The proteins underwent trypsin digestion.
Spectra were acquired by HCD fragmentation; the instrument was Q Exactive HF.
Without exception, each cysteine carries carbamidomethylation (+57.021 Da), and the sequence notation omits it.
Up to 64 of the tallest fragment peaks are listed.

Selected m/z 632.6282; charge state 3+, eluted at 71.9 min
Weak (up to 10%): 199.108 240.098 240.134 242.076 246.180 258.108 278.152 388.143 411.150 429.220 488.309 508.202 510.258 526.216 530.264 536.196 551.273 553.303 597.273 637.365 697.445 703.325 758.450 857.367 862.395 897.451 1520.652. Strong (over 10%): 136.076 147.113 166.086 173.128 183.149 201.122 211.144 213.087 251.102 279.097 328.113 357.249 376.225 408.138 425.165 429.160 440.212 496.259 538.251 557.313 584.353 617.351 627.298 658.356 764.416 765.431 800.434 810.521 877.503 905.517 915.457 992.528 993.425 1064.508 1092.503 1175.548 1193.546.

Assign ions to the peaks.
y1 = 166.086, y3 = 376.225, y6 = 703.325, b2 = 279.097, b3 = 408.138, b4 = 536.196, b7 = 862.395, b8 = 993.425, b9 = 1092.503, b10 = 1193.546, b10(2+) = 597.273, b13 = 1520.652, b10-18 = 1175.548, a2 = 251.102, a4 = 508.202, a9 = 1064.508, internal PDD = 328.113, internal PDDP = 425.165, internal TPDD = 429.160, internal PTMVT = 530.264, internal PDDPL = 538.251, immonium Y = 136.076

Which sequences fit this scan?
DYEQKPTMVTPDDPLF
Probability: 0.99